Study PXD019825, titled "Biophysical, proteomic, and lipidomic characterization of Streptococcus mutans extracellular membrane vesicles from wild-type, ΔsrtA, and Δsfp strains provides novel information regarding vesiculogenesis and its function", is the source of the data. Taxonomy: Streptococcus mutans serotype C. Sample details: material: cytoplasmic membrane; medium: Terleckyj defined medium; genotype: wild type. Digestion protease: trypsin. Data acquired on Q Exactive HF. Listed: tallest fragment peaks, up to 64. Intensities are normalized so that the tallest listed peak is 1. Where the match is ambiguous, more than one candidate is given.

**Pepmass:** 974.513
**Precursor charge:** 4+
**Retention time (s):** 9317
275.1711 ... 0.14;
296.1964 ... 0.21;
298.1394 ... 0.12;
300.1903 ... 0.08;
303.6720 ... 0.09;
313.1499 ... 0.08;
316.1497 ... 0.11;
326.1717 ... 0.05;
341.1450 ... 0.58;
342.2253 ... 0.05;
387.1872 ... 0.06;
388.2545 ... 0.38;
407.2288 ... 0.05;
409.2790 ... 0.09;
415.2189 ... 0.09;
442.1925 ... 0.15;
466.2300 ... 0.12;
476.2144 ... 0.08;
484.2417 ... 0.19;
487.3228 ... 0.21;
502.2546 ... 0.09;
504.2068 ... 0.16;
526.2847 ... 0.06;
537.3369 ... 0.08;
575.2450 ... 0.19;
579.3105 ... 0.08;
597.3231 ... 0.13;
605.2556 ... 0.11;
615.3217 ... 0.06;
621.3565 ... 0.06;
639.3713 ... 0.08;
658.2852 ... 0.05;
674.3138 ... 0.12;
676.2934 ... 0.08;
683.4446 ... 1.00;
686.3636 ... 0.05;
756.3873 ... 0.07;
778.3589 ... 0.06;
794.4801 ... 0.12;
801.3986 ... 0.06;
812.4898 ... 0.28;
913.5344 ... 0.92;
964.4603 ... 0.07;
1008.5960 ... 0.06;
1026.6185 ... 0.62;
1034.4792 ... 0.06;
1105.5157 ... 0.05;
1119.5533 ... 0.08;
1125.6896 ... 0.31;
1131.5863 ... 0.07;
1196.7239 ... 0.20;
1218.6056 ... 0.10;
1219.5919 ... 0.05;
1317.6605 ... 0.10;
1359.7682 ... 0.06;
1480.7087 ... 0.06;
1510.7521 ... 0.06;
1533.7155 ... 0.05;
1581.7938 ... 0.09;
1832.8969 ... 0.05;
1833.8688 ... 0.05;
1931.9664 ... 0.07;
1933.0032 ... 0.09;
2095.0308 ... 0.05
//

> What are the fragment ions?
275.1711 y(2); 388.2545 y(3); 487.3228 y(4); 683.4446 y(6); 342.2253 y(6)^2; 812.4898 y(7); 913.5344 y(8); 1026.6185 y(9); 1125.6896 y(10); 1196.7239 y(11); 300.1903 b(3); 415.2189 b(4); 502.2546 b(5); 686.3636 b(7); 801.3986 b(8); 964.4603 b(9); 794.4801 y(7)-H2O; 484.2417 b(5)-H2O; 597.3231 b(6)-H2O; 296.1964 int. PVV; 298.1394 int. IDS-H2O; 313.1499 int. TPN; 316.1497 int. IDS; 326.1717 int. EPV; 341.1450 int. PNE; 387.1872 int. DSIA; 409.2790 int. PVVL; 442.1925 int. TPNE; 476.2144 int. YTPN; 504.2068 int. PNEY; 537.3369 int. PVVLQ; 575.2450 int. PNEYA; 674.3138 int. PNEYAV

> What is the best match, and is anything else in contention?
SVIDSIADYLDGDLNKIVYTPNEYAVLTEPVVLQK
Reliability: high, 99%
Lower-ranked matches: none in contention

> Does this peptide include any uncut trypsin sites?
It contains 1, located after K16.

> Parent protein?
DNA-directed RNA polymerase subunit beta (rpoB, Q8DS46), residues 318 to 352.

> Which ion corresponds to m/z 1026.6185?
You are looking at y(9) at m/z 1026.6185, which corresponds to the last 9 residues (LTEPVVLQK), charge 1+.